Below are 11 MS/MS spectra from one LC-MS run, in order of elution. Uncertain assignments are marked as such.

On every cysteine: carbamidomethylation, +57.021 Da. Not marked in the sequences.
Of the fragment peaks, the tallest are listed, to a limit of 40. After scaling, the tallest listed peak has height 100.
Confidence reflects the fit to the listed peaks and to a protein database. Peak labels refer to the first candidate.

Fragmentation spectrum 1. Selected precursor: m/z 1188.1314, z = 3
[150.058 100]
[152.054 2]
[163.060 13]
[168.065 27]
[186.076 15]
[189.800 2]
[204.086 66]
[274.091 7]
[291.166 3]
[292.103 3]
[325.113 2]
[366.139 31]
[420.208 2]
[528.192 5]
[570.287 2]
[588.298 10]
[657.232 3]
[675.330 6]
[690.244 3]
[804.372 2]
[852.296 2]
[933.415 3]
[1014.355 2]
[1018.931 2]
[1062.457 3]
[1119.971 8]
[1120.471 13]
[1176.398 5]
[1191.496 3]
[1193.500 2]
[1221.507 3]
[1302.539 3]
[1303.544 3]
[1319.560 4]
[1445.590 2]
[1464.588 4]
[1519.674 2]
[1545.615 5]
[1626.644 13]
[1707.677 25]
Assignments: 291.17 = y3, 420.21 = y4, 588.30 = y6, 675.33 = y7, 804.37 = y8, 933.42 = y9, 1062.46 = y10, 1191.50 = y11, 1319.56 = y12, 1519.67 = y14, 1545.62 = b14, 570.29 = y6-H2O, 1302.54 = y12-NH3, 168.07 = HexNAc-2H2O oxonium, 186.08 = HexNAc-H2O oxonium, 204.09 = HexNAc oxonium, 366.14 = HexHexNAc oxonium, 528.19 = Hex2HexNAc oxonium, 1119.97 = Y1++, 1221.51 = Y2++, 1464.59 = Y5++, 1120.47 = Y1++ 13C, 1303.54 = y12-NH3 13C
Peptide matches:
- ENGTDTVQEEEESPAEGSK carrying about 1525 Da of N-glycan of unsettled composition, taking the precursor as the M+2 isotope peak	0.90

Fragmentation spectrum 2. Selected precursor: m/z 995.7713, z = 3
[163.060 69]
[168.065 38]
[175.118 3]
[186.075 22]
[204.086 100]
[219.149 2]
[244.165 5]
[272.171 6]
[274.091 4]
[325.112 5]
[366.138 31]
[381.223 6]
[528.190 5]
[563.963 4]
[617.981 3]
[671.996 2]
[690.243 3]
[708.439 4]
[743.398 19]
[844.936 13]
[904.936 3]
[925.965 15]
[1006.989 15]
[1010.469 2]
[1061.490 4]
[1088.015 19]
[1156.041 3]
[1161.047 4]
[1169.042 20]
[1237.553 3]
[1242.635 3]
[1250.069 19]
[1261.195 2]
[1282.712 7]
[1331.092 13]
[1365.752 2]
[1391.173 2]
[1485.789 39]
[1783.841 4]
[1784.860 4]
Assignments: 244.17 = y2, 381.22 = y3, 708.44 = y6, 168.07 = HexNAc-2H2O oxonium, 186.08 = HexNAc-H2O oxonium, 204.09 = HexNAc oxonium, 366.14 = HexHexNAc oxonium, 528.19 = Hex2HexNAc oxonium, 743.40 = Y1++, 844.94 = Y2++, 925.97 = Y3++, 1006.99 = Y4++, 1088.02 = Y5++, 1282.71 = Y0, 1485.79 = Y1
Peptide matches:
- AEFN(HexNAc2Hex8)ITLIHPK	0.90
Modifications: an N-glycan of composition HexNAc2Hex8 on N4
Error: +0.9 ppm

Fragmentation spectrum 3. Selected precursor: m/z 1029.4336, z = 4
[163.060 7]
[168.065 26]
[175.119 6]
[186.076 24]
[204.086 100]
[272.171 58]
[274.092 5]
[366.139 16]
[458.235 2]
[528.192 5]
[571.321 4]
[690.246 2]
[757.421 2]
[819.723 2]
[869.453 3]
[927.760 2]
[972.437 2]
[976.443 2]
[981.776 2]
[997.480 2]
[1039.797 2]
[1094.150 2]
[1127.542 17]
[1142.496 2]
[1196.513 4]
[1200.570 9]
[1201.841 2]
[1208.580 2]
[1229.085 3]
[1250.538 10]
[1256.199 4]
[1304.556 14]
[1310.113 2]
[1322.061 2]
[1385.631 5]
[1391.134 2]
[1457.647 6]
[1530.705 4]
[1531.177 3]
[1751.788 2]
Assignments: 175.12 = y1, 272.17 = y2, 458.24 = y4, 571.32 = y5, 757.42 = y7, 1751.79 = y15, 168.07 = HexNAc-2H2O oxonium, 186.08 = HexNAc-H2O oxonium, 204.09 = HexNAc oxonium, 366.14 = HexHexNAc oxonium, 528.19 = Hex2HexNAc oxonium, 1039.80 = Y2+++, 1201.84 = Y5+++, 1457.65 = Y1++
Peptide matches:
- HNNDTQHIWESDSNEFSVIADPR carrying about 1404 Da of N-glycan of unsettled composition	0.90

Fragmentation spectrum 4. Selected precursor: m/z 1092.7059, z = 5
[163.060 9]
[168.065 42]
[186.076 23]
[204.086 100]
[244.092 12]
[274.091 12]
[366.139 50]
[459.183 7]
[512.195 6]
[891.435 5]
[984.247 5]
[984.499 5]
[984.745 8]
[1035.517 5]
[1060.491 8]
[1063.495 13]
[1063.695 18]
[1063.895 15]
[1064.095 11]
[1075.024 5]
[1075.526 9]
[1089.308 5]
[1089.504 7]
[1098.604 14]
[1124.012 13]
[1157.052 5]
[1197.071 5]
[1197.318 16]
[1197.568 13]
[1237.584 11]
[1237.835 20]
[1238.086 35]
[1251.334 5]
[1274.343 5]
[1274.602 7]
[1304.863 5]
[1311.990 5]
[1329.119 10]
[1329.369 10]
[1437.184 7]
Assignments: no ion series assigned
Peptide matches: no confident match

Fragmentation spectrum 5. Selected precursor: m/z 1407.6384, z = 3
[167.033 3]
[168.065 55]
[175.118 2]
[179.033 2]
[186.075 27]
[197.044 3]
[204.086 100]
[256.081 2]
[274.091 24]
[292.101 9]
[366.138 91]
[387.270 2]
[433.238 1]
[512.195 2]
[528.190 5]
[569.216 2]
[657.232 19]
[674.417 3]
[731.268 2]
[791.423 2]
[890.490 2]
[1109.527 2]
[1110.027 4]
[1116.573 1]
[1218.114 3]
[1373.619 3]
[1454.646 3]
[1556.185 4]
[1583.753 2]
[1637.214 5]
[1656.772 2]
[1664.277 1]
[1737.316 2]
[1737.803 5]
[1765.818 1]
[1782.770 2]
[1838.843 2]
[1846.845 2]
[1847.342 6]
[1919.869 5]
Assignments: no ion series assigned
Peptide matches: not identified

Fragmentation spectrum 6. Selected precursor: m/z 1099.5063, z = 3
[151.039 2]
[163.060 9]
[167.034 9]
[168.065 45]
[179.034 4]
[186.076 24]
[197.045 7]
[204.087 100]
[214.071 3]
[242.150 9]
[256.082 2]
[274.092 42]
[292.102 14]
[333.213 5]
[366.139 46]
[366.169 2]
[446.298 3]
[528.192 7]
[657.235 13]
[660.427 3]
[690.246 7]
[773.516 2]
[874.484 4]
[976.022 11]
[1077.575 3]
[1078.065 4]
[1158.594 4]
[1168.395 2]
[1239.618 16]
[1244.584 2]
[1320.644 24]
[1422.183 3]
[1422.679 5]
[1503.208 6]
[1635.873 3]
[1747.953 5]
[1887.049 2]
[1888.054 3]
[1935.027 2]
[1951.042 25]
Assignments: 333.21 = y3, 446.30 = y4, 660.43 = y6, 773.52 = y7, 242.15 = b2, 168.07 = HexNAc-2H2O oxonium, 186.08 = HexNAc-H2O oxonium, 204.09 = HexNAc oxonium, 274.09 = NeuAc-H2O oxonium, 292.10 = NeuAc oxonium, 366.14 = HexHexNAc oxonium, 528.19 = Hex2HexNAc oxonium, 657.24 = HexHexNAcNeuAc oxonium, 874.48 = Y0++, 976.02 = Y1++, 1158.59 = Y3++, 1239.62 = Y4++, 1320.64 = Y5++, 1747.95 = Y0, 1951.04 = Y1
Peptide matches:
- LQLSNGN(HexNAc3Hex4NeuAc1)M(ox)TLTLLSVK	0.90
Modifications: an N-glycan of composition HexNAc3Hex4NeuAc1 on N7 and oxidation on M8
Error: -0.8 ppm

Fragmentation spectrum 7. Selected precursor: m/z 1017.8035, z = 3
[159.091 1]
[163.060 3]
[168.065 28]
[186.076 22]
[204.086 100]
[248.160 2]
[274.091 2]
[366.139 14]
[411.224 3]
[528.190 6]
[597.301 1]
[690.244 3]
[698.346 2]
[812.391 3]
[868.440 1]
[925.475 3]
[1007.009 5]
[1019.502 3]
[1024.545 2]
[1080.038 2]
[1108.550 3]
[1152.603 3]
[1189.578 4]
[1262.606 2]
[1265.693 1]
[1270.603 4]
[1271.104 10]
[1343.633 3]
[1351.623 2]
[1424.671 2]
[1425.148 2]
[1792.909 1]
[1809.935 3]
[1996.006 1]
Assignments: 248.16 = y2, 411.22 = y3, 597.30 = y4, 698.35 = y5, 812.39 = y6, 925.48 = y7, 1024.55 = y8, 1152.60 = y9, 1265.69 = y10, 868.44 = b8-NH3, 168.07 = HexNAc-2H2O oxonium, 186.08 = HexNAc-H2O oxonium, 204.09 = HexNAc oxonium, 366.14 = HexHexNAc oxonium, 528.19 = Hex2HexNAc oxonium, 1007.01 = Y1++, 1080.04 = Y1+Fuc++, 1108.55 = Y2++, 1189.58 = Y3++, 1270.60 = Y4++, 1351.62 = Y5++, 1809.94 = Y0, 159.09 = immonium W, 1271.10 = Y4++ 13C
Peptide matches:
- LN(HexNAc3Hex3Fuc1)DTTLQVLNTWYTK	0.90
Modifications: an N-glycan of composition HexNAc3Hex3Fuc1 on N2
Error: +1.1 ppm

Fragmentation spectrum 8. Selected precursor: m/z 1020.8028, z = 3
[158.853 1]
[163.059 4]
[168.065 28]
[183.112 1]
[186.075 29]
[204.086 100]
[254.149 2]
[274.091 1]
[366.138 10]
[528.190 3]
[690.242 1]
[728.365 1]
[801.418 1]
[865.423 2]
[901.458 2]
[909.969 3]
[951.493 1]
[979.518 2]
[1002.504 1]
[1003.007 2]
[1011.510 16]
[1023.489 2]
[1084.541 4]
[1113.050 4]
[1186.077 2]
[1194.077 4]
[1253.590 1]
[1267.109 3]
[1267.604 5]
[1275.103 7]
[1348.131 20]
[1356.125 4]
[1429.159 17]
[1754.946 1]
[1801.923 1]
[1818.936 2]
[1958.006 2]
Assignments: no ion series assigned
Peptide matches: not identified

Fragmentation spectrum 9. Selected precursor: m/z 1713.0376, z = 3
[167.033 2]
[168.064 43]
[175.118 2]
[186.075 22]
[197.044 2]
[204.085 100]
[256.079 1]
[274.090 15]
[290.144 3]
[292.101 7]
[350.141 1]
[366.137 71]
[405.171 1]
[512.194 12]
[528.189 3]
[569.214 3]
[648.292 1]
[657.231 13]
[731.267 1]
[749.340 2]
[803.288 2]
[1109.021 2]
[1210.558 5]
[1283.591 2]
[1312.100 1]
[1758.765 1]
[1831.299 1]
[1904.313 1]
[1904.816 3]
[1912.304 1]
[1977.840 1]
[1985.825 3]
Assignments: 175.12 = y1, 290.14 = y2, 405.17 = y3, 648.29 = y6, 749.34 = y7, 168.06 = HexNAc-2H2O oxonium, 186.08 = HexNAc-H2O oxonium, 204.09 = HexNAc oxonium, 274.09 = NeuAc-H2O oxonium, 292.10 = NeuAc oxonium, 366.14 = HexHexNAc oxonium, 512.19 = HexHexNAcFuc oxonium, 528.19 = Hex2HexNAc oxonium, 657.23 = HexHexNAcNeuAc oxonium, 1109.02 = Y0++, 1210.56 = Y1++, 1283.59 = Y1+Fuc++, 1312.10 = Y2++
Peptide matches:
- SLGSGGSVSQLFSN(HexNAc6Hex6Fuc1NeuAc2)FTGSVDDR picked at isotope +1	0.90
Modifications: an N-glycan of composition HexNAc6Hex6Fuc1NeuAc2 on N14

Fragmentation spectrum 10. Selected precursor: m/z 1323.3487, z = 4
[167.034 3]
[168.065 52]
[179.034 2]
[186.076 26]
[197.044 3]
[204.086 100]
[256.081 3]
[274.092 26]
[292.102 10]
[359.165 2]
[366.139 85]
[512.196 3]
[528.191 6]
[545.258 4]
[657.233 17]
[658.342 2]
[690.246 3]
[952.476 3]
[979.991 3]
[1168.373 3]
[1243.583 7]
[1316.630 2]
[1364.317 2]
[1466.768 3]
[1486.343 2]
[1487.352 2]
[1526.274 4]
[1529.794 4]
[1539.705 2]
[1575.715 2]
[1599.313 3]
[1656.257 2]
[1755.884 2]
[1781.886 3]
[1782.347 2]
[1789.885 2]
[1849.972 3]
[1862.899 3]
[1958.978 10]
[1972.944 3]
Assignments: no ion series assigned
Peptide matches: unassigned

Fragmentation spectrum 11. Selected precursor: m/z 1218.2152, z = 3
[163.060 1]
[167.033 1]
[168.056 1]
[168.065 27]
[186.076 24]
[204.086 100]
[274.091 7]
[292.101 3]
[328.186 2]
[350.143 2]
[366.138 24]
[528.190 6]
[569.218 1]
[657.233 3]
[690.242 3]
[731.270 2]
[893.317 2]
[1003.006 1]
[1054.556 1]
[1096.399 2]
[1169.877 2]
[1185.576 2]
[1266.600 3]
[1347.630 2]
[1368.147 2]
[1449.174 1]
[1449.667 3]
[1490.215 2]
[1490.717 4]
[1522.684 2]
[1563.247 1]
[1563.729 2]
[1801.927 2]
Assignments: no ion series assigned
Peptide matches: none found

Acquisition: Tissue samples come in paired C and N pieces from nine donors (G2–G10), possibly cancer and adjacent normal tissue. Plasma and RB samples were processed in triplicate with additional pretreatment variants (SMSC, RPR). Peptides were produced with trypsin as the protease. Fragmentation mode: HCD.